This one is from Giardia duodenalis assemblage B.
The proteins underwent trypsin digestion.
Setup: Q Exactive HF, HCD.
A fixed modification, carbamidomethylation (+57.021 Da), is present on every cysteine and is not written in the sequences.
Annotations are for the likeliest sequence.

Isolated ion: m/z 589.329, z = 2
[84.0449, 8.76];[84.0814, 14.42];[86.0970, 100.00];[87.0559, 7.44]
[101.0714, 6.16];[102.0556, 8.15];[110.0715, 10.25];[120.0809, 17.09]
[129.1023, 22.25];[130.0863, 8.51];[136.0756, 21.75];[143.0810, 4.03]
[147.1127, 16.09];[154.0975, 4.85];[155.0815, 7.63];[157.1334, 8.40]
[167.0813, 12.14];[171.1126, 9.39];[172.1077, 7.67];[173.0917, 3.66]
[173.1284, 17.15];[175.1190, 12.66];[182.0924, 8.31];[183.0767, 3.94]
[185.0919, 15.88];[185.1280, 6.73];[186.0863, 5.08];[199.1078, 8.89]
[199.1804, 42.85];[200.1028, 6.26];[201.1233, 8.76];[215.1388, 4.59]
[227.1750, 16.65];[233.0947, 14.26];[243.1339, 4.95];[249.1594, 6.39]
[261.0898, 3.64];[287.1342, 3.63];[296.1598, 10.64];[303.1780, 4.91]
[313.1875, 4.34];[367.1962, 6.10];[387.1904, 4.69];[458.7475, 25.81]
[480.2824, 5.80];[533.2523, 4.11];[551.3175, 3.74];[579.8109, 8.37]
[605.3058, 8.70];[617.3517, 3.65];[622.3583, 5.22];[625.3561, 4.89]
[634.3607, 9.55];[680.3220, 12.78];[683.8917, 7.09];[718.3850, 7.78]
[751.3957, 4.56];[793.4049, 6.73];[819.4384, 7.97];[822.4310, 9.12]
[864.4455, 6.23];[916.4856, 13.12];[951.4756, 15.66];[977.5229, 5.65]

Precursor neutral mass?
A neutral mass of 1176.643 Da follows from (m/z − 1.00728) × 2.

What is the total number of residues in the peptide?
11 residues long.

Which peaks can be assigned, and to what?
147.1127 -> y1 | 480.2824 -> y4 | 551.3175 -> y5 | 622.3583 -> y6 | 751.3957 -> y7 | 822.4310 -> y8 | 951.4756 -> y9 | 227.1750 -> b2 | 129.1023 -> y1-H2O | 130.0863 -> y1-NH3 | 367.1962 -> y7-H2O++ | 199.1804 -> a2 | 84.0449 -> imm E-H2O | 84.0814 -> imm K-NH3 | 86.0970 -> imm L/I | 102.0556 -> imm E | 120.0809 -> imm F

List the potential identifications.
- ILEAEAASFVK (99%)
Probably mixed in: EMPTINASWK/2 at m/z 588.79, with 261.0898 -> b2 | 605.3058 -> y5 | 718.3850 -> y6 | 819.4384 -> y7 | 916.4856 -> y8